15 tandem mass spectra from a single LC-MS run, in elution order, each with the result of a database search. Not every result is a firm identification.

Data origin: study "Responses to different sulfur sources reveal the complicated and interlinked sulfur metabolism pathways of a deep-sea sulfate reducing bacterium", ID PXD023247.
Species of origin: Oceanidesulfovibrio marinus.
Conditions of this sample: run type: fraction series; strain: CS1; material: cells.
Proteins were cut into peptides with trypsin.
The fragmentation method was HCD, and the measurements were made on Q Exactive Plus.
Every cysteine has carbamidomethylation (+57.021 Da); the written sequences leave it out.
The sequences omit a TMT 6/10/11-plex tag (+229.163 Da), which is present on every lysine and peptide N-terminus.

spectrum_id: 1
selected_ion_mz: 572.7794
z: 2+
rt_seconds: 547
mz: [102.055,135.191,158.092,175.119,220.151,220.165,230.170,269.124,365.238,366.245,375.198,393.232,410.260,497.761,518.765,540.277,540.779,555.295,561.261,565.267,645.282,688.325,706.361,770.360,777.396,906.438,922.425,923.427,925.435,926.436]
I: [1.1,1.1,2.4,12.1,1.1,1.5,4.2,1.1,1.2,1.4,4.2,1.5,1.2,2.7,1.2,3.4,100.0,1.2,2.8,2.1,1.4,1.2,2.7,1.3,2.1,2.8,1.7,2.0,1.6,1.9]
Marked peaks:
y1	175.119
y3	375.198
b1	393.232
b4	770.360
y1-NH3	158.092
y6-CH4SO	688.325
b4-CH4SO	706.361
b5-CH4SO	777.396
b6-CH4SO	906.438
a1	365.238
precursor-CH4SO²⁺	540.779
imm. E	102.055
intact tag	230.170
Rank 1: YTM[Oxidation]EAER [0.90]
Mods: oxidation on M3
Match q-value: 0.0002

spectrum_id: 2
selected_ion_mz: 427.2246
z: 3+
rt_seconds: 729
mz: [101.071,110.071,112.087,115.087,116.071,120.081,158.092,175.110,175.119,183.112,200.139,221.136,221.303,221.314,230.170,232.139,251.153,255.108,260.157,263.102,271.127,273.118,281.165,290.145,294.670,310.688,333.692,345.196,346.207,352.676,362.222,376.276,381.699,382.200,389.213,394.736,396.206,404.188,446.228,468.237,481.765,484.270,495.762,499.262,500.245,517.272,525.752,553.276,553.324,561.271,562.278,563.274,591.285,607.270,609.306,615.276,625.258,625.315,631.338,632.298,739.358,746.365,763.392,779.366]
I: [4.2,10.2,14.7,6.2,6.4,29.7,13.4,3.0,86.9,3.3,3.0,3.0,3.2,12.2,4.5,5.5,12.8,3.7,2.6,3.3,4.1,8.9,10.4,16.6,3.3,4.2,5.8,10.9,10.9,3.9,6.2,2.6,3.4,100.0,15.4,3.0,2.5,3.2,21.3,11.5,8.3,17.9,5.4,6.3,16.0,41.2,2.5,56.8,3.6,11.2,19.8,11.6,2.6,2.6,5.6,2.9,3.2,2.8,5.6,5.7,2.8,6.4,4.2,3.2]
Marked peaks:
y1	175.119
y2	290.145
y3	389.213
y4	517.272
y5	632.298
y6	779.366
y7²⁺	468.237
b1	345.196
b2²⁺	251.153
b4	763.392
b4²⁺	382.200
b5²⁺	446.228
b6²⁺	495.762
b7²⁺	553.276
y1-NH3	158.092
y2-NH3	273.118
y4-H2O	499.262
y4-NH3	500.245
y5-NH3	615.276
b2-NH3	484.270
b3-NH3	631.338
b4-NH3	746.365
internal FD	263.102
imm. Q	101.071
imm. R-NH3	112.087
imm. F	120.081
intact tag	230.170
Rank 1: DRFDQVDR [0.99]
Mods: only the fixed ones
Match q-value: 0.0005

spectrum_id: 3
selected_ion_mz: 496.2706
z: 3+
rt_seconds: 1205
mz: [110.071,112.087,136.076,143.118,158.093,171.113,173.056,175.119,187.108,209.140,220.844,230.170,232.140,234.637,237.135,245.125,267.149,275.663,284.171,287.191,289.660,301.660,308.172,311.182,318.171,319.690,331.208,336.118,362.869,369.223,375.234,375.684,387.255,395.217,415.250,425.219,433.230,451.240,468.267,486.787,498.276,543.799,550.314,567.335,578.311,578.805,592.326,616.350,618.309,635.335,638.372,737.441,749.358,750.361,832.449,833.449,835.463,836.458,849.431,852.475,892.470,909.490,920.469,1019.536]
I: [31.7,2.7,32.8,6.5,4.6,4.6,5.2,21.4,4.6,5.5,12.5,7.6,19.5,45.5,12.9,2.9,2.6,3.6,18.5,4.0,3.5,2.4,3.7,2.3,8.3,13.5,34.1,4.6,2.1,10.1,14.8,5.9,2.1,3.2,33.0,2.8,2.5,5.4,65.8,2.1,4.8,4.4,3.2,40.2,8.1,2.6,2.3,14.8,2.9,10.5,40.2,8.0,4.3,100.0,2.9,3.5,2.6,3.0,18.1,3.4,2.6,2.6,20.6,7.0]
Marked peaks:
y1	175.119
y2	232.140
y3	331.208
y4	468.267
y4²⁺	234.637
y5	567.335
y5²⁺	284.171
y6	638.372
y6²⁺	319.690
y7	737.441
y7²⁺	369.223
y8	852.475
y9	909.490
b1	287.191
b2	415.250
b3	578.311
b4	635.335
b5	750.361
b6	849.431
b7	920.469
b8	1019.536
b9²⁺	578.805
y1-NH3	158.093
y4-NH3	451.240
y9-NH3	892.470
b4-NH3	618.309
a2	387.255
a3	550.314
internal VA-CO	143.118
internal VA	171.113
internal GD	173.056
internal VH-CO	209.140
internal VH	237.135
internal AVH	308.172
internal YGD	336.118
imm. H	110.071
imm. R-NH3	112.087
imm. Y	136.076
intact tag	230.170
Rank 1: GQYGDVAVHVGR [0.99]
Mods: only the fixed ones
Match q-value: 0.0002

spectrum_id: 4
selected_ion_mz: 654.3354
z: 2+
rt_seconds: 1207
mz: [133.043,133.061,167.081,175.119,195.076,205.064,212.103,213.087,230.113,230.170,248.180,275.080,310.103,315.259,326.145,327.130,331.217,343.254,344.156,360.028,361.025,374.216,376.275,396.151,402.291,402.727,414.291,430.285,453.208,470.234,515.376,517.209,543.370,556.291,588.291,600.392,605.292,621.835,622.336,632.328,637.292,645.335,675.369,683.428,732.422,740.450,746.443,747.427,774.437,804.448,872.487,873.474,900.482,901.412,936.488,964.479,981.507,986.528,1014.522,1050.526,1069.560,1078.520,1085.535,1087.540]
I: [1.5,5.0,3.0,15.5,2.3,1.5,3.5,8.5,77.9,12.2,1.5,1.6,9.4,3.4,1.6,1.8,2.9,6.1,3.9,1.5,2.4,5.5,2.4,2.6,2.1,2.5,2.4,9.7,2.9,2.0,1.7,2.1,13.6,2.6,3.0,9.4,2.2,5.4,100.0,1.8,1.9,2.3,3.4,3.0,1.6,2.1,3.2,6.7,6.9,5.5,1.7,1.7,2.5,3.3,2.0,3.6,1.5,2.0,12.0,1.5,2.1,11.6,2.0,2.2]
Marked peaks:
y1	175.119
b1	343.254
b2	414.291
b4	675.369
b5	774.437
y4-CH4SO	470.234
y4-NH3	517.209
b8-CH4SO	1069.560
a1	315.259
a5	746.443
precursor-CH4SO²⁺	622.336
precursor-H2O²⁺	645.335
imm. C(cam)	133.043
intact tag	230.170
Rank 1: IACTVPM[Oxidation]DR [0.90]
Mods: oxidation on M7
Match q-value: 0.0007

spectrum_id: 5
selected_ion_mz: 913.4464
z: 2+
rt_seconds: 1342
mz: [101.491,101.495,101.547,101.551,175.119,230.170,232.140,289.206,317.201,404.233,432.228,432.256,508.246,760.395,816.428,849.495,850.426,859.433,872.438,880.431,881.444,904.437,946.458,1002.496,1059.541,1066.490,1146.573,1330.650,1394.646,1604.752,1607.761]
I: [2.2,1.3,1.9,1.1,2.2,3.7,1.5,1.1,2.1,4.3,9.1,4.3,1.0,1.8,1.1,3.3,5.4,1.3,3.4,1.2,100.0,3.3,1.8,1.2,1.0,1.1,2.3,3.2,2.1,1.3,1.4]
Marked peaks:
y1	175.119
y2	232.140
y4	432.256
y7	760.395
y9	946.458
y10	1059.541
y11	1146.573
b1	317.201
b2	432.228
b6	880.431
b8	1066.490
y13-CH4SO	1330.650
b6-CH4SO	816.428
b8-CH4SO	1002.496
a1	289.206
a2	404.233
precursor-CH4SO²⁺	881.444
precursor-H2O²⁺	904.437
intact tag	230.170
Rank 1: SDM[Oxidation]TSLGEQAESIGR [0.99]
Mods: oxidation on M3
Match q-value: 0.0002

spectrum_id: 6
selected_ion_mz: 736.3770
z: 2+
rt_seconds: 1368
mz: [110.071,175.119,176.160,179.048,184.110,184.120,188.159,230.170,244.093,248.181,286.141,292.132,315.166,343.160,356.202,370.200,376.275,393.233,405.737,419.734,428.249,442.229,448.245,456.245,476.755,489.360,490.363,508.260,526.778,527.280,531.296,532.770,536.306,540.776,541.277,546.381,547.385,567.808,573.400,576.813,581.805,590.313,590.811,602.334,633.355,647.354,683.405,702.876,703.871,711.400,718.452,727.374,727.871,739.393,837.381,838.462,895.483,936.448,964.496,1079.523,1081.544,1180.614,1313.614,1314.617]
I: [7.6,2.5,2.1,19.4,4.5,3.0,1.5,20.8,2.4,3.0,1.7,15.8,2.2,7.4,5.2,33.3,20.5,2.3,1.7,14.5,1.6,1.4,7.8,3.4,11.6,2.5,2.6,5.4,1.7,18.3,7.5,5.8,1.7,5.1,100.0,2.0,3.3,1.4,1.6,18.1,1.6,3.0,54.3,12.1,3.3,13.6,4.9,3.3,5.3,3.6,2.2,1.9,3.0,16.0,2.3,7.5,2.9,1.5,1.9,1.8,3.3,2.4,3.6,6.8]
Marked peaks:
y1	376.275
y2	536.306
y6	964.496
y7	1079.523
b1	393.233
b2	508.260
b5	837.381
b6	936.448
precursor-H2O²⁺	727.374
precursor-NH3²⁺	727.871
intact tag	230.170
Rank 1: YDAEEVCK [0.90]
Mods: only the fixed ones
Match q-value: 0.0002

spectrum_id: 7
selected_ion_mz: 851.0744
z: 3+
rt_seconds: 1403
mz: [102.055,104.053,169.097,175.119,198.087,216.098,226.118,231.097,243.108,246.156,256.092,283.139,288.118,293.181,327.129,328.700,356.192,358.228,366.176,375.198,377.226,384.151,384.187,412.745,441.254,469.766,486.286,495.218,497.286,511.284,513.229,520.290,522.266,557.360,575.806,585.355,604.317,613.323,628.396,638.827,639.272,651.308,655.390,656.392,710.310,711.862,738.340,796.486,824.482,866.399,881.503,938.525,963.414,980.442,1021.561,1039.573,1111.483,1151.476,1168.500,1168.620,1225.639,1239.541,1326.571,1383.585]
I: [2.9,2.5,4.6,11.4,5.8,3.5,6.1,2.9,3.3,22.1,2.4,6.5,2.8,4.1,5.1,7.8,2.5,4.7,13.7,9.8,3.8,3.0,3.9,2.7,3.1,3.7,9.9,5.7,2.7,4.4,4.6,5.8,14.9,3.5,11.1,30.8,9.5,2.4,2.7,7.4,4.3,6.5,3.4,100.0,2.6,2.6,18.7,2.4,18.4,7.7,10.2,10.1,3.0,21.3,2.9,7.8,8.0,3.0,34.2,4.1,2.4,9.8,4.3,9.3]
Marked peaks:
y1	175.119
y2	246.156
y3	375.198
y4	522.266
y5	651.308
y6	738.340
y7	866.399
y8	980.442
y9	1111.483
y10	1168.500
y11	1239.541
y12	1326.571
y13	1383.585
b1	358.228
b2	486.286
b3	585.355
b4	656.392
b6	824.482
b7	881.503
b8	938.525
b9	1039.573
b10	1168.620
b11	1225.639
y8-NH3	963.414
y10-NH3	1151.476
b9-H2O	1021.561
a3	557.360
a4	628.396
a6	796.486
internal AP	169.097
internal QS-H2O	198.087
internal QS	216.098
internal PAG	226.118
internal TE	231.097
internal NQ	243.108
internal PAGG	283.139
internal GTE	288.118
internal PAGGT	384.187
internal PAGGTE	513.229
imm. E	102.055
imm. M	104.053
Rank 1: QQVAPAGGTEGSAGMNQSEFEAR [0.99]
Mods: only the fixed ones
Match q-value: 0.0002

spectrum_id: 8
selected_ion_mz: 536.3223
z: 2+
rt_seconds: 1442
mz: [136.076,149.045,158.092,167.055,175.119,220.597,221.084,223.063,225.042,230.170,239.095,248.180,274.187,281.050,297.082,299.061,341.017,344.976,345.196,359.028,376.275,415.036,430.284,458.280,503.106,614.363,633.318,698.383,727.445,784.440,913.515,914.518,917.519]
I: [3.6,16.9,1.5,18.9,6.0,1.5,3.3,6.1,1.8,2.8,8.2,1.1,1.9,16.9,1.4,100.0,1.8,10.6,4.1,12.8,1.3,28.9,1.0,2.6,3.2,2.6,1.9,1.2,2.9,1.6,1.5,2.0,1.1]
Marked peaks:
y1	175.119
y6	614.363
y7	727.445
b1	345.196
b2	458.280
b6	784.440
y1-NH3	158.092
a2	430.284
intact tag	230.170
Rank 1: DIPAGTLR [0.70] or DLQTPIR [0.20]
Different peptides fit this precursor.

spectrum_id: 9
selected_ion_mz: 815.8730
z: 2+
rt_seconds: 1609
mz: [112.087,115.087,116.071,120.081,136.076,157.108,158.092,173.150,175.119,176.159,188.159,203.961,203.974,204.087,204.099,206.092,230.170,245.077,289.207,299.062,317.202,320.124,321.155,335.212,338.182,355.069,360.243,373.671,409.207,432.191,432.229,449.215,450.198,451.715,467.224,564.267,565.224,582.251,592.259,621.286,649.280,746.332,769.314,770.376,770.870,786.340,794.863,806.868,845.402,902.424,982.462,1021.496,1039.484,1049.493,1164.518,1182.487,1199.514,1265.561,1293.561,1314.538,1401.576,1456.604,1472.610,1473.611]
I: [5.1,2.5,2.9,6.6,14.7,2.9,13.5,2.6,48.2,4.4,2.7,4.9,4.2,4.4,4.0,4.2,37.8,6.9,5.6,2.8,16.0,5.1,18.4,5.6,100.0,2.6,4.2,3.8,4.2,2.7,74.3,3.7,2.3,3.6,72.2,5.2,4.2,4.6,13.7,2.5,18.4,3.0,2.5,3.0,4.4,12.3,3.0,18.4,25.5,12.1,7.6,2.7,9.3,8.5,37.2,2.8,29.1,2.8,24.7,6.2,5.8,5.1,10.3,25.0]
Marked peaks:
y1	175.119
y2	338.182
y3	467.224
y4	582.251
y6	786.340
y8	982.462
y9	1039.484
y10	1199.514
y11	1314.538
b1	317.202
b2	432.229
b3	592.259
b4	649.280
b5	746.332
b6	845.402
b7	902.424
b8	1049.493
b9	1164.518
b10	1293.561
y1-H2O	157.108
y1-NH3	158.092
y2-NH3	321.155
y3-H2O	449.215
y3-NH3	450.198
y4-NH3	565.224
y6-NH3	769.314
y10-NH3	1182.487
a1	289.207
a3	564.267
a4	621.286
a8	1021.496
a10	1265.561
precursor-H2O²⁺	806.868
internal DE	245.077
internal GFD	320.124
imm. R-NH3	112.087
imm. F	120.081
imm. Y	136.076
intact tag	230.170
Rank 1: SDCGPVGFDEYR [0.99]
Mods: only the fixed ones
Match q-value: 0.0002

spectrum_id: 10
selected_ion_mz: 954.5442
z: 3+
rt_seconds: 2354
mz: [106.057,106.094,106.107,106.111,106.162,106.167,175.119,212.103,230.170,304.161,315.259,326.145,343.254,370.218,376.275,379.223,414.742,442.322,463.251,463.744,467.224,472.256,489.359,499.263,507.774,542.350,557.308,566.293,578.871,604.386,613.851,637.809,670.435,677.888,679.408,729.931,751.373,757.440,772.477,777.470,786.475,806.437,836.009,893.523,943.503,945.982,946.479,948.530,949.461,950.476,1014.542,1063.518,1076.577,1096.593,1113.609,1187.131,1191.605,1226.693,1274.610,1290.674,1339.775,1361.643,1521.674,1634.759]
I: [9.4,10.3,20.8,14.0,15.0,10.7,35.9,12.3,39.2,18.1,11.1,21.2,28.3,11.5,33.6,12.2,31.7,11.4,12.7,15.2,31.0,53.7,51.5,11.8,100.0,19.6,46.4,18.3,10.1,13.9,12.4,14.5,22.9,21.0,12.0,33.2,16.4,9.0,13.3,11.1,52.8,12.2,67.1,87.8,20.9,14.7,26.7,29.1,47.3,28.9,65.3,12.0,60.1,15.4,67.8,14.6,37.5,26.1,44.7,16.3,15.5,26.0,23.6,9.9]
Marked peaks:
y1	376.275
y2	489.359
y3	604.386
y9	1076.577
y10	1191.605
y11	1290.674
y17²⁺	1096.593
b1	343.254
b2	442.322
b4	670.435
b6²⁺	578.871
b8²⁺	679.408
b9²⁺	729.931
b10²⁺	786.475
b11²⁺	836.009
b12²⁺	893.523
b19²⁺	1187.131
b10-H2O²⁺	777.470
a1	315.259
intact tag	230.170
Rank 1: IVIDKENSTIVDGAGSAEDIK [0.99]
Mods: only the fixed ones
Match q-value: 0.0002
Likely co-fragmented peptide: IAQTNADAVILCSPNNPTGQVYER, 3+, precursor 954.16. Ions: y1 175.119, y2 304.161, y3 467.224, b3 542.350, y4 566.293, y6 751.373, b5 757.440, b7 943.503, b8 1014.542, y9 1063.518, b9 1113.609, b10 1226.693, y11 1274.610, b11 1339.775, y12 1361.643, y13 1521.674, y14 1634.759

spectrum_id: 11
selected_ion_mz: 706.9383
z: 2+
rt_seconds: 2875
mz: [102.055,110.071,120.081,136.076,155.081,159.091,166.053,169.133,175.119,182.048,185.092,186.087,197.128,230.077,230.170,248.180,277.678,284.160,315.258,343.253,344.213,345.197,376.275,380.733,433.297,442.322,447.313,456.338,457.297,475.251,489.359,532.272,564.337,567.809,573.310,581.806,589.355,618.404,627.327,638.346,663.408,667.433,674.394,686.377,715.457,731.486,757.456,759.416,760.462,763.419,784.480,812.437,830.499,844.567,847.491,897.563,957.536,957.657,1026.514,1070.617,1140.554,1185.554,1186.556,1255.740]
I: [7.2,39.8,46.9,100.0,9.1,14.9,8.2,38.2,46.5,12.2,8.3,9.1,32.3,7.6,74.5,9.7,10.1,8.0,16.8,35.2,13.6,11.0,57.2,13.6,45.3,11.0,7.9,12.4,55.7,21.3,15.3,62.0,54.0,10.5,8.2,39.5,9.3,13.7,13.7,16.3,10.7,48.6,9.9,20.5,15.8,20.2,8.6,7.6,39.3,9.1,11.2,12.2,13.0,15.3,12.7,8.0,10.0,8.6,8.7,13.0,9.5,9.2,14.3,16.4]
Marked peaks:
y1	175.119
y7	757.456
y9	957.536
y10	1070.617
b1	343.253
b2	456.338
b6	784.480
b7	897.563
a1	315.258
imm. E	102.055
intact tag	230.170
Rank 1: LIAEAGIVLER [0.90]
Mods: only the fixed ones
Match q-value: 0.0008

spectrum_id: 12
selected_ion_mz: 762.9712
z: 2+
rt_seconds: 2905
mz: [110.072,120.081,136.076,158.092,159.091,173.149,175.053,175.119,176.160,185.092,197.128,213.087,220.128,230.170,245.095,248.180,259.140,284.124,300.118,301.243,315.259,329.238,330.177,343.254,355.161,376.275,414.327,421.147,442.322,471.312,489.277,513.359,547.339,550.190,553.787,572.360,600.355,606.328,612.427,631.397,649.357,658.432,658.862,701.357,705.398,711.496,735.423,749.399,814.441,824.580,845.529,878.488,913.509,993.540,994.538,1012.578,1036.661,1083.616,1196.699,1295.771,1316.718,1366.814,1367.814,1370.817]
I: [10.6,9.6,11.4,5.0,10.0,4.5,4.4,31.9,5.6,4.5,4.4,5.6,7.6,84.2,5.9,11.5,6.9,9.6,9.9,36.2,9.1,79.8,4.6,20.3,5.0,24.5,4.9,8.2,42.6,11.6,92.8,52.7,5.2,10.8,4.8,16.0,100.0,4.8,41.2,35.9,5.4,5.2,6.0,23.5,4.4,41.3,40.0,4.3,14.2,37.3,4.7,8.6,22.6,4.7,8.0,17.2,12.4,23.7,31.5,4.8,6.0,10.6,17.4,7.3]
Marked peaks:
y1	175.119
y5	489.277
y7	701.357
y8	814.441
y9	913.509
y10	1012.578
y11	1083.616
y12	1196.699
b1	329.238
b2	442.322
b3	513.359
b4	612.427
b5	711.496
b6	824.580
b8	1036.661
y1-NH3	158.092
y2-NH3	259.140
y3-NH3	330.177
a1	301.243
a2	414.327
internal PD-CO	185.092
internal PD	213.087
internal PDA	284.124
internal PDAA	355.161
intact tag	230.170
Rank 1: VLAVVIPDAAATR [0.99]
Mods: only the fixed ones
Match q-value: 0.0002

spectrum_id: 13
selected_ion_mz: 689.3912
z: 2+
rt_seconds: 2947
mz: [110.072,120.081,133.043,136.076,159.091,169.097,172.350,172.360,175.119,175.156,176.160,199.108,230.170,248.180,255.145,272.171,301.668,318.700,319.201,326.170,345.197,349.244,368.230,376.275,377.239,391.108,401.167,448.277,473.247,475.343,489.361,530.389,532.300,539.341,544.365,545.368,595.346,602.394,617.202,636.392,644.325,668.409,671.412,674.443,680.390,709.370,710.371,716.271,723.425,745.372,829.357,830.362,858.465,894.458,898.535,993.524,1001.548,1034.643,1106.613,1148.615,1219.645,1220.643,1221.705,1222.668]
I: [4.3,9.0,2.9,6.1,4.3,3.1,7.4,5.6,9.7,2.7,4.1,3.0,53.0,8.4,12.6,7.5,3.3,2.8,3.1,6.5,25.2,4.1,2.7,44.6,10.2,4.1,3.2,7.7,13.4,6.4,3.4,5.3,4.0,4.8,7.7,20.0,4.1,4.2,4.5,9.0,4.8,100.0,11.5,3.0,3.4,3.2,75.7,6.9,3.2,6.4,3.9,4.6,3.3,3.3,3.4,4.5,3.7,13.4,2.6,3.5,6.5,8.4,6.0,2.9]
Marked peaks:
y1	175.119
y2	272.171
y6	668.409
y9	1001.548
b1	377.239
b2	448.277
b3	595.346
b4	710.371
b6	894.458
b7	993.524
b8	1106.613
y2-NH3	255.145
y3-NH3	368.230
a1	349.244
precursor-H2O²⁺	680.390
imm. F	120.081
intact tag	230.170
Rank 1: FAFDPSVLPR [0.99]
Mods: only the fixed ones
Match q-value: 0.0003

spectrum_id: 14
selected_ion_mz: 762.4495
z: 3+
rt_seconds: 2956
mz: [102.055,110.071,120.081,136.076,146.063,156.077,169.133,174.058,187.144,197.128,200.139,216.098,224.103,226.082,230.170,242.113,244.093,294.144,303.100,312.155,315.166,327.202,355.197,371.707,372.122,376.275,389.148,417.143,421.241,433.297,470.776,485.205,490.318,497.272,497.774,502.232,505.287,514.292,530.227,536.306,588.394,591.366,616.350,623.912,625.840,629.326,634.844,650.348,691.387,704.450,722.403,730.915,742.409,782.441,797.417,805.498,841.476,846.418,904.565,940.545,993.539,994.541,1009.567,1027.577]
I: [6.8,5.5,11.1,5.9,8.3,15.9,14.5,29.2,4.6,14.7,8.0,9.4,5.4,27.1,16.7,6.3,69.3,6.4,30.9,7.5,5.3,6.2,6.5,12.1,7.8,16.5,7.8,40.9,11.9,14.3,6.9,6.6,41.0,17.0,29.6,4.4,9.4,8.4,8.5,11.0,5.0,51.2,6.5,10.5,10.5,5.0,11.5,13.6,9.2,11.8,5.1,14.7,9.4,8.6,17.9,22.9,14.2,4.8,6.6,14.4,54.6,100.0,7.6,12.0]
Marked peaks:
y1	376.275
y2	433.297
y3	490.318
y4	591.366
y5	704.450
y6	805.498
y7	904.565
b3	629.326
b3²⁺	315.166
b4	742.409
b4²⁺	371.707
b5	841.476
b5²⁺	421.241
b6	940.545
b6²⁺	470.776
b7	1027.577
b7²⁺	514.292
b10²⁺	634.844
b11²⁺	691.387
b7-H2O	1009.567
b7-H2O²⁺	505.287
b10-H2O²⁺	625.840
b13-H2O²⁺	782.441
internal TGG	216.098
internal PSG-H2O	224.103
internal PSG	242.113
internal PSGL	355.197
imm. H	110.071
imm. F	120.081
intact tag	230.170
Rank 1: DHFLVVSPSGLVTITGGK [0.99]
Mods: only the fixed ones
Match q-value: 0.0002

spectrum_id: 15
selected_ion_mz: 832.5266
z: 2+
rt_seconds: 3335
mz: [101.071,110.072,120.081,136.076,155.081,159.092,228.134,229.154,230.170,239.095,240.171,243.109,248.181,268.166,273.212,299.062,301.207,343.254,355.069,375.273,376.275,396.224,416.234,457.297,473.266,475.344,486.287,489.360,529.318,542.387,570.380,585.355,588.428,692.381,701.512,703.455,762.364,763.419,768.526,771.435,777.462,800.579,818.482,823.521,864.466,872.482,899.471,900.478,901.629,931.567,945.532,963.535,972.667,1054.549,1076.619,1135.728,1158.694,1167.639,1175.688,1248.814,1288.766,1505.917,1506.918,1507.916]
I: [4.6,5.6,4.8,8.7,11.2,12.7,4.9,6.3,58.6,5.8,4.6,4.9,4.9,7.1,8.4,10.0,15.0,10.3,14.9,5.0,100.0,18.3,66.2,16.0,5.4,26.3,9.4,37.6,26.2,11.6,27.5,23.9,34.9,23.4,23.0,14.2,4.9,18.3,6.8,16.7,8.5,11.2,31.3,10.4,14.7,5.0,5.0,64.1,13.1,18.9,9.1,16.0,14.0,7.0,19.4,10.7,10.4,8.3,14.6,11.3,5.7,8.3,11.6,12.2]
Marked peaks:
y1	376.275
y2	489.360
y3	588.428
y4	701.512
y5	800.579
y6	901.629
y7	972.667
y8	1135.728
y9	1248.814
b1	301.207
b2	416.234
b3	529.318
b4	692.381
b5	763.419
b6	864.466
b7	963.535
b8	1076.619
b9	1175.688
b10	1288.766
b7-H2O	945.532
a1	273.212
precursor-H2O²⁺	823.521
imm. Y	136.076
intact tag	230.170
Rank 1: ADLYATVLVLK [0.99]
Mods: only the fixed ones
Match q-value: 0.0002